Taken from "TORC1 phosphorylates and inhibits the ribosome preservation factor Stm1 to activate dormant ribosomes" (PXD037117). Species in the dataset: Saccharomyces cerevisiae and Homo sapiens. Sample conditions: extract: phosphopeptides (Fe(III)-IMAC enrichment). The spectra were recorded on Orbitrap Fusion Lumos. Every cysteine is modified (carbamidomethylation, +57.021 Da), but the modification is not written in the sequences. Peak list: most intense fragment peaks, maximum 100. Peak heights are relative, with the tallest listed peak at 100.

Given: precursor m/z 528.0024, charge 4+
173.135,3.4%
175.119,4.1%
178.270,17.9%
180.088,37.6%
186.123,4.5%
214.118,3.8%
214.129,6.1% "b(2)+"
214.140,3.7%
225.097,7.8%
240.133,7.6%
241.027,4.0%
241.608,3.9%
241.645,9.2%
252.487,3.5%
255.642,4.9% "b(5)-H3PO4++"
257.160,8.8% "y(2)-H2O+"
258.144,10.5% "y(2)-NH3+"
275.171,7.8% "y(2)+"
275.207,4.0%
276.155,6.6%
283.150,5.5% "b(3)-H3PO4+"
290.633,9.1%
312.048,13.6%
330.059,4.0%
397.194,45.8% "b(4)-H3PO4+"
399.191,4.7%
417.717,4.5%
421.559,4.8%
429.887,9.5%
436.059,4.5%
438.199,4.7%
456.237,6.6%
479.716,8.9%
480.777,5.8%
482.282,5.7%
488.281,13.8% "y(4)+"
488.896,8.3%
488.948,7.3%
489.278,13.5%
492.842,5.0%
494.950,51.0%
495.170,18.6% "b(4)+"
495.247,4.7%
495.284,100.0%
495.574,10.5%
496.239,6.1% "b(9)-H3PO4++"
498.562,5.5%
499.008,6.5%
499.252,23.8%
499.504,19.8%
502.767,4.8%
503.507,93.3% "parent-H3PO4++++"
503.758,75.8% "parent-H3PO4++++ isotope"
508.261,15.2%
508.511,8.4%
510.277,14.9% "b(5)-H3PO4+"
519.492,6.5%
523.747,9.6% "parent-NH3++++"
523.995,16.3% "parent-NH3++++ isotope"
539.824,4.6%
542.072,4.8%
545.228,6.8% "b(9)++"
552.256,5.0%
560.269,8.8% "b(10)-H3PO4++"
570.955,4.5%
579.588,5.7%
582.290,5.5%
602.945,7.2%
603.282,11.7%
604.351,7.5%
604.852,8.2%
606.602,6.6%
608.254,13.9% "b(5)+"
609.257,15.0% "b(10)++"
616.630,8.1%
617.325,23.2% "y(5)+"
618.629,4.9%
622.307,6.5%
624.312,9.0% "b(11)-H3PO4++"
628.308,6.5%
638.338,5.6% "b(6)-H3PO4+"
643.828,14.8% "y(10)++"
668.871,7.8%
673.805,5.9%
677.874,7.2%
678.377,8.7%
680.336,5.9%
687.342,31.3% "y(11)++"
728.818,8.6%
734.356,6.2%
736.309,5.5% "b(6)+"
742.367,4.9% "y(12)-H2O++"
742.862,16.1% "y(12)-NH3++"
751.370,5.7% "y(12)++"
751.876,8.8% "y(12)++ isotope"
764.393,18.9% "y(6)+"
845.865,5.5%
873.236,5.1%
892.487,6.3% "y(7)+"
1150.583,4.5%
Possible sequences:
1. RGS(+79.97)NLQSHEQKFENVQK	99%
Modified residues: phosphorylation on S3
Calculated mass: 2107.9800 Da
Precursor mass error: +0.2 ppm
Cleavages seen: 11 of 16
Precursor neutral mass: 2107.980 Da